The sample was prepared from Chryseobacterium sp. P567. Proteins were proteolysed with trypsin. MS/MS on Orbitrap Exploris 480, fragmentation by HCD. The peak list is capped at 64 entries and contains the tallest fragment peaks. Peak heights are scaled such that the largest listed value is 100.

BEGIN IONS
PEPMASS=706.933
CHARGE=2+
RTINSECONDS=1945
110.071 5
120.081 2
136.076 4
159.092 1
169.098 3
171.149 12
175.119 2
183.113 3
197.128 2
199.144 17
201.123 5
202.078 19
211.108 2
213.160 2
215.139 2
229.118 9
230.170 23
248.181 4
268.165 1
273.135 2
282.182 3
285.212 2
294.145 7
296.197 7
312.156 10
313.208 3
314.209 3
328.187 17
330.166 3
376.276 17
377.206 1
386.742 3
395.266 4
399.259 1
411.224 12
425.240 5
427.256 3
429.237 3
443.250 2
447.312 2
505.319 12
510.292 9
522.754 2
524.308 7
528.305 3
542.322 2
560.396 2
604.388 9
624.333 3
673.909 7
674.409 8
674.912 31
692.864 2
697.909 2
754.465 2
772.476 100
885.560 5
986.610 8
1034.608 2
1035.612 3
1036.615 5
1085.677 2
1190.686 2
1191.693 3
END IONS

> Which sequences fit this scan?
VVEVTIPAVEK(tmt)
Conf.: confident
Lower-ranked matches: nothing close

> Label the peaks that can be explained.
772.476 (y5), 230.170 (tag ion), 328.187 (b3), 199.144 (b2), 376.276 (y1), 171.149 (a2), 505.319 (y2), 312.156 (int. EVT-H2O), 510.292 (b5-H2O), 229.118 (int. VE), 604.388 (y3), 986.610 (y7), 296.197 (int. VTI-H2O), 885.560 (y6), 201.123 (int. VT), 386.742 (y5²⁺), 330.166 (int. EVT), 183.113 (int. VT-H2O), 314.209 (int. VTI), 169.098 (int. PA), 429.237 (int. VEVT), 282.182 (int. IPA), 427.256 (b4), 528.305 (b5), 211.108 (int. VE-H2O), 754.465 (y5-H2O), 215.139 (int. TI), 443.250 (int. EVTI), 197.128 (int. TI-H2O), 1085.677 (y8), 268.165 (int. PAV), 399.259 (a4)

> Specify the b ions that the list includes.
b2, b3, b4 and b5.

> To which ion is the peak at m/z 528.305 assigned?
m/z 528.305 corresponds to b5, i.e. the first 5 residues (VVEVT), charge 1+.

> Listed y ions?
y1, y2, y3, y5, y6, y7 and y8.